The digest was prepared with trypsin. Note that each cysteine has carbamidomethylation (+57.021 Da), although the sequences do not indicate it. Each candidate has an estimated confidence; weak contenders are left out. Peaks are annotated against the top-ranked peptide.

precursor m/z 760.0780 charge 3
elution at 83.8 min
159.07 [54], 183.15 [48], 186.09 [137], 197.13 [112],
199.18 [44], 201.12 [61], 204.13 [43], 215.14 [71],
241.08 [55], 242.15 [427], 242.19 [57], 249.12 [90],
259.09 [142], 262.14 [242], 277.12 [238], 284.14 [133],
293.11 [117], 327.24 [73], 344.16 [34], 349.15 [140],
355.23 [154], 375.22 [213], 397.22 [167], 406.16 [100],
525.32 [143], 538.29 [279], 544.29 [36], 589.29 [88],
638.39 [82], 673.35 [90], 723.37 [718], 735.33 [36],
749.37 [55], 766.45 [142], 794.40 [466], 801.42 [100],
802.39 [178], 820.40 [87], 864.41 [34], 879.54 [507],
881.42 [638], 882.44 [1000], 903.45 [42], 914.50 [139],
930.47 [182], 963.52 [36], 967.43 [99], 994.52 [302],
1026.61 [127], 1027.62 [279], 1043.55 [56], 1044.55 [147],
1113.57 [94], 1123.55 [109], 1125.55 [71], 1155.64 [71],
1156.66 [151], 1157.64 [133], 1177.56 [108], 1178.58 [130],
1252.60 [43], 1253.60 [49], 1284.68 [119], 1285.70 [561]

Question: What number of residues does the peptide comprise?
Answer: 20 residues long.

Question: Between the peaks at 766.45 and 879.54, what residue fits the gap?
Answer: Subtraction gives 113.09, which matches the residue mass of leucine or isoleucine (L/I) (113.08).

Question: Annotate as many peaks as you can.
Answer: y2 +DK = 262.14, y3 +L = 375.22, y4 +Y = 538.29, y6 +GQ = 723.37, y7 +A = 794.40, y8 +S = 881.42, y9 +I = 994.52, y10 +E = 1123.55, y11 +E = 1252.60, b3 +GAI = 242.15, b4 +I = 355.23, b7 +KPW = 766.45, b8 +I = 879.54, b9 +F = 1026.61, b10 +E = 1155.64, b11 +E = 1284.68, y8-NH3 = 864.41, a4 = 327.24, SA internal = 159.07, GQ internal = 186.09, IS internal = 201.12, EE-H2O internal = 241.08, IK internal = 242.19, FE-CO internal = 249.12, EE internal = 259.09, FE internal = 277.12, PW internal = 284.14, SAGQ internal = 344.16, GQY internal = 349.15, PWI internal = 397.22, FEE internal = 406.16, PWIF internal = 544.29, y11 13C = 1253.60

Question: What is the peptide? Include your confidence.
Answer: GAIIKPWIFEEISAGQYLDK (high)

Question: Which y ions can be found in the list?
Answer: y2, y3, y4, y6, y7, y8, y9, y10 and y11.

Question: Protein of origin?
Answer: tRNA-dihydrouridine(47) synthase [NAD(P)(+)] (SMACR_05742, A0A8S8ZJN4), residues 605 to 624.

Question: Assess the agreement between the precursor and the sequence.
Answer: Computed m/z 760.0754, giving +3.4 ppm error.